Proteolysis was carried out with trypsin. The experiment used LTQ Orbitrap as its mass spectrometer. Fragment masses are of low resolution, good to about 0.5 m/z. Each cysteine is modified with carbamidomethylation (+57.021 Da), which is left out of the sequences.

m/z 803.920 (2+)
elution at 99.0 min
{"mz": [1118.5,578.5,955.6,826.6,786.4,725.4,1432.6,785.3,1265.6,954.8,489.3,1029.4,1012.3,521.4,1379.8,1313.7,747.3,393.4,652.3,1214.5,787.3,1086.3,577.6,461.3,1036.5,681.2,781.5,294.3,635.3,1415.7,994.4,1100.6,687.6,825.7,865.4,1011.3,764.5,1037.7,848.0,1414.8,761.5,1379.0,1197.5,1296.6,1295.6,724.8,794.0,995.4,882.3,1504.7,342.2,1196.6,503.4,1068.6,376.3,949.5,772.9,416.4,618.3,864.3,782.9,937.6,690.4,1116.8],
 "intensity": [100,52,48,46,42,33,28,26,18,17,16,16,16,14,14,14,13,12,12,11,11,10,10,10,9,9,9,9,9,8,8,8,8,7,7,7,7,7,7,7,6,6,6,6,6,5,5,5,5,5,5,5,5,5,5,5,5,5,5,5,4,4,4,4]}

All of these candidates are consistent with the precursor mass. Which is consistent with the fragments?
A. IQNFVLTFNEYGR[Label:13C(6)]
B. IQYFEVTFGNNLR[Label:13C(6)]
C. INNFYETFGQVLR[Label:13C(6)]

C, i.e. INNFYETFGQVLR[Label:13C(6)].

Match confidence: 99%
Peaks accounted for:
  294.3 y2
  342.2 b3
  376.3 y3-NH3
  393.4 y3
  461.3 a4
  489.3 b4
  503.4 y4-H2O
  521.4 y4
  578.5 y5
  635.3 b5-NH3
  652.3 b5
  690.4 y11²⁺
  725.4 y6
  747.3 y12²⁺
  764.5 b6-NH3
  781.5 b6
  826.6 y7
  864.3 b7-H2O
  865.4 b7-NH3
  882.3 b7
  937.6 y8-H2O
  955.6 y8
  1029.4 b8
  1068.6 b9-H2O
  1086.3 b9
  1100.6 y9-H2O
  1118.5 y9
  1196.6 b10-H2O
  1197.5 b10-NH3
  1214.5 b10
  1265.6 y10
  1295.6 b11-H2O
  1296.6 b11-NH3
  1313.7 b11
  1379.8 y11